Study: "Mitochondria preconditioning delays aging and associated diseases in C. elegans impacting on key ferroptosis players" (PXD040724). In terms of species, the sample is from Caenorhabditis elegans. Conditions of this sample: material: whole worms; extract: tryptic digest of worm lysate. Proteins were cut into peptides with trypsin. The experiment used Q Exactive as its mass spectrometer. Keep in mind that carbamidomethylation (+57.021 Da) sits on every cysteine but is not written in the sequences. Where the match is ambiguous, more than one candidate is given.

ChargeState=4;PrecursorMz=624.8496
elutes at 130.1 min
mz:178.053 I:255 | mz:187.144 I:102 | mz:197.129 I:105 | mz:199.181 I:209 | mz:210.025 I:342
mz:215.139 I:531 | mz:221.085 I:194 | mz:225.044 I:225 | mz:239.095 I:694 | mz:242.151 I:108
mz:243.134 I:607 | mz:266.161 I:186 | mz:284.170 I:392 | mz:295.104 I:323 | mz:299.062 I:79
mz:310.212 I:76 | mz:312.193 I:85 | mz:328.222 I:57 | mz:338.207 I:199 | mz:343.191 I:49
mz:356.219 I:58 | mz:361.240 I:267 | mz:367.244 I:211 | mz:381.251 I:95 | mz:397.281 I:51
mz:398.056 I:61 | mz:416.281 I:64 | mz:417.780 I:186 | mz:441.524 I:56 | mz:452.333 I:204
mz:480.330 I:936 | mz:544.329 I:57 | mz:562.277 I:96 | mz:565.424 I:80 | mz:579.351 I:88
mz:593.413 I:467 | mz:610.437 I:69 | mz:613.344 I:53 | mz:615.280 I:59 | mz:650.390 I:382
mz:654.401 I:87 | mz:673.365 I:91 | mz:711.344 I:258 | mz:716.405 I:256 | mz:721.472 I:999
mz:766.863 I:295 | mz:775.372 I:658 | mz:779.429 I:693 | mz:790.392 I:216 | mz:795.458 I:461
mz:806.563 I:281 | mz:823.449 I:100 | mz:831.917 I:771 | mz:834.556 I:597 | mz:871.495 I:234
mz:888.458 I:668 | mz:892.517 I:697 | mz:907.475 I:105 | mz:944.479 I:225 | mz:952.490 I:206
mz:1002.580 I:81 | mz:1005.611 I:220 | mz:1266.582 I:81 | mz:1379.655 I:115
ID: RPLILQLIQDRNEYAEFLHK
How sure: confident, 99%
Modifications: none
Formula: C114H182N32O31
Matched intensity: 50%
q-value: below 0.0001
Protein: Dynamin (dyn-1, P39055)
Position in protein: 69-88
Species: Caenorhabditis elegans
Measured neutral mass: 2495.369 Da
Assignments: int. LQ at 242.151 | y2-H2O at 266.161 | y2 at 284.170 | b6++ at 361.240 | b3 at 367.244 | b7++ at 417.780 | a4 at 452.333 | b4 at 480.330 | y4 at 544.329 | b5 at 593.413 | y5 at 673.365 | y11++ at 711.344 | b6 at 721.472 | y12-NH3++ at 766.863 | y12++ at 775.372 | b13++ at 795.458 | a7 at 806.563 | y13++ at 831.917 | b7 at 834.556 | y14++ at 888.458 | y7 at 907.475 | y15++ at 952.490